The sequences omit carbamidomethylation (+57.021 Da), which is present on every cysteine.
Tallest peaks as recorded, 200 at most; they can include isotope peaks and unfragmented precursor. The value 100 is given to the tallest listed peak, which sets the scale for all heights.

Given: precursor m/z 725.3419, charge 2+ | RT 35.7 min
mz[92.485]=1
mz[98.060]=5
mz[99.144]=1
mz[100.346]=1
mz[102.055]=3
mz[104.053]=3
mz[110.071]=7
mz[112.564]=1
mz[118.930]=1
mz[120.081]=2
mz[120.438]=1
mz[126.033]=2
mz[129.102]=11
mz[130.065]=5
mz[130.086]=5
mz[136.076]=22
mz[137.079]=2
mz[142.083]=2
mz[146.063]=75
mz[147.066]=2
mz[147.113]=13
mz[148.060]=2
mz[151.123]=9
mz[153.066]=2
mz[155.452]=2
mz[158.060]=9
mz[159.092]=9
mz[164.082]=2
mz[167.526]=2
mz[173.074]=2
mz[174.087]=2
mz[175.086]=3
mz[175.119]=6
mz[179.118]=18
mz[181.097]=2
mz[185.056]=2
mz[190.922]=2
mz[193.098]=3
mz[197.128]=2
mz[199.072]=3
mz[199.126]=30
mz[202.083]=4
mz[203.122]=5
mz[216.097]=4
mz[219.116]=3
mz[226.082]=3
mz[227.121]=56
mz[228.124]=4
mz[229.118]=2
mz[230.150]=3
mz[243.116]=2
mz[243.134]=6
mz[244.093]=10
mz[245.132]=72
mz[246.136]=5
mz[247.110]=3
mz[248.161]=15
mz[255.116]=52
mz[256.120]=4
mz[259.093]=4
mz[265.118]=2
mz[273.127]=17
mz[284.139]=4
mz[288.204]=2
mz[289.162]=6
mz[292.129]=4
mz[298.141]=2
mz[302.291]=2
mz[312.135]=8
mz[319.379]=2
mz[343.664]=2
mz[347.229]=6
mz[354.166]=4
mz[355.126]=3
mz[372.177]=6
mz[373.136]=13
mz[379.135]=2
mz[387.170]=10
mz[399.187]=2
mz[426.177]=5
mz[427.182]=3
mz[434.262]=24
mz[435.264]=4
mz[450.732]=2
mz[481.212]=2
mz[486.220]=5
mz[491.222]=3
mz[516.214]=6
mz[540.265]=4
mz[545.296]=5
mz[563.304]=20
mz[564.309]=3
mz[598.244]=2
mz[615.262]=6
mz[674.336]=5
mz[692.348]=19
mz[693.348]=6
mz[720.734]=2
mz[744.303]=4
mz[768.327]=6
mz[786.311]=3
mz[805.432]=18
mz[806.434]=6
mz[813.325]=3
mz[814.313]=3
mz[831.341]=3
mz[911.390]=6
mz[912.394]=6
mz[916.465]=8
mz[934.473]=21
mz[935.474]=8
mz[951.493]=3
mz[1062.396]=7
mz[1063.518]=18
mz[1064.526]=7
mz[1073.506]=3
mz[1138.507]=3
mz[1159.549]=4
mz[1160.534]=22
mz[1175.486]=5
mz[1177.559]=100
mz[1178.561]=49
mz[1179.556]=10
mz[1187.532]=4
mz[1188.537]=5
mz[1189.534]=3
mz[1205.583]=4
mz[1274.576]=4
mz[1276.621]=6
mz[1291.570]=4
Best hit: [Delta:H(2)C(2)]-M[Oxidation]VNEELEESVTK, probability 90%
Intensity explained: 65%
Bond coverage: 11 of 11
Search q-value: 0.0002
Measured neutral mass: 1448.669 Da
Stretches of unproven order: none
What each peak is: y1 at 147.113 | y2 at 248.161 | y3 at 347.229 | y4 at 434.262 | y5 at 563.304 | y6 at 692.348 | y7 at 805.432 | y8 at 934.473 | y9 at 1063.518 | y10 at 1177.559 | y11 at 1276.621 | b2 at 273.127 | b3 at 387.170 | b4 at 516.214 | y1-H2O at 129.102 | y1-NH3 at 130.086 | y2-H2O at 230.150 | y5-H2O at 545.296 | y6-H2O at 674.336 | y8-H2O at 916.465 | y10-H2O at 1159.549 | y10-NH3 at 1160.534 | b2-H2O at 255.116 | a1 at 146.063 | a2 at 245.132 | precursor-CH4SO^2 at 693.348 | internal NE-CO at 216.097 | internal NE-H2O at 226.082 | internal EL at 243.134 | internal NE at 244.093 | internal EE at 259.093 | internal EEL-H2O at 354.166 | internal NEE-H2O at 355.126 | internal EEL at 372.177 | internal NEE at 373.136 | internal NEEL at 486.220 | Imm-E at 102.055 | Imm-M at 104.053 | a1 isotope at 147.066 | a2 isotope at 246.136 | b2-H2O isotope at 256.120 | y4 isotope at 435.264 | y5 isotope at 564.309 | y7 isotope at 806.434 | y8 isotope at 935.474 | y9 isotope at 1064.526 | y10 isotope at 1178.561 | y10 2nd isotope at 1179.556

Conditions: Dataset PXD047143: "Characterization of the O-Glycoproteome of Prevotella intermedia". The specimen is from Prevotella intermedia ATCC 25611 = DSM 20706. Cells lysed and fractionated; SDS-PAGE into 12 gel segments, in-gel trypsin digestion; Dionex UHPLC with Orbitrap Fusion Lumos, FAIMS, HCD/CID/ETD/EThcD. Recorded for this sample: strain: ATCC 25611. Digestion was done with trypsin. Mass spectrometer: Orbitrap Fusion Lumos.